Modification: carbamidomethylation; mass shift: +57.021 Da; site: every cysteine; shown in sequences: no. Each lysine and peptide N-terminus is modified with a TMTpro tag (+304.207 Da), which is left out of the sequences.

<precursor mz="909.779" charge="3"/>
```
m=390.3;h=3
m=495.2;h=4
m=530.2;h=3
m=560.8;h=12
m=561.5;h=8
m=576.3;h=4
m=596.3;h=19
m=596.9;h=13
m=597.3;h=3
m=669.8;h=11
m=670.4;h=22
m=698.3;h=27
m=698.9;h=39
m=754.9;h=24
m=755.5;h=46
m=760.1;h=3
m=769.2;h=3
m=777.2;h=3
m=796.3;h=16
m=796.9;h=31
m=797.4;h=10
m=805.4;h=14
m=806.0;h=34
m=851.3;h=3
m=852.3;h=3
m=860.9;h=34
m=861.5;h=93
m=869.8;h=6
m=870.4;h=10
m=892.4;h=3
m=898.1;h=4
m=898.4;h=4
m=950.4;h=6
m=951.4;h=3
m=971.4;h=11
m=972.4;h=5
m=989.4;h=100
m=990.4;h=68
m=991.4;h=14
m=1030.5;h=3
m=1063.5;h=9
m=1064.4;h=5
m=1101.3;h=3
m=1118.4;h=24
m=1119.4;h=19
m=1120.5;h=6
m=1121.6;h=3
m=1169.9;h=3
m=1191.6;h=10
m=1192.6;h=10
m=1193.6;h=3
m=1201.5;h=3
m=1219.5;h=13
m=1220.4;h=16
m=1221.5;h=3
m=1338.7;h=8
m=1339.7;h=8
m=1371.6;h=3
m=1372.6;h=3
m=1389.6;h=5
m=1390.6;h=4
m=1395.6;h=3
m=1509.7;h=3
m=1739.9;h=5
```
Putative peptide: LCSGEVLGAFGLTEPDGGSDAGGTR
Confidence: 99%
Mods: only the fixed ones | Monoisotopic mass: 2726.3142 Da | Cleavages seen: 13 of 24 | Source protein: Isovaleryl-CoA dehydrogenase (KY5_2919, A0A291Q8X0) | Protein's organism: Streptomyces formicae | Observed mass: 2726.315 Da | Order taken from the database: L1-E5, G17-S19, D20-R25
Assignments: 495.2: y11 2+, 560.8: b8 2+, 576.3: y6, 596.3: b9 2+, 669.8: b10 2+, 698.3: b11 2+, 754.9: b12 2+, 777.2: y9, 796.9: b13-H2O 2+, 805.4: b13 2+, 851.3: b5, 860.9: b14-H2O 2+, 870.4: b14 2+, 892.4: y10, 950.4: b6, 951.4: b6 M+1, 971.4: y11-H2O, 989.4: y11, 990.4: y11 M+1, 1063.5: b7, 1064.4: b7 M+1, 1118.4: y12, 1119.4: y12 M+1, 1191.6: b9, 1201.5: y13-H2O, 1219.5: y13, 1338.7: b10, 1339.7: b10 M+1, 1371.6: y15-H2O, 1372.6: y15-NH3, 1389.6: y15, 1390.6: y15 M+1, 1395.6: b11

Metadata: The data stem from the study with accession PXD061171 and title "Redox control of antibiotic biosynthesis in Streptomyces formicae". The sample material stems from Streptomyces formicae. The sample: material: whole-cell biomass; medium: SFM agar; time: 5 days growth. Protease used: trypsin. Recorded with CID fragmentation (instrument: Orbitrap Eclipse). The fragment scans are low resolution (about ±0.5 m/z).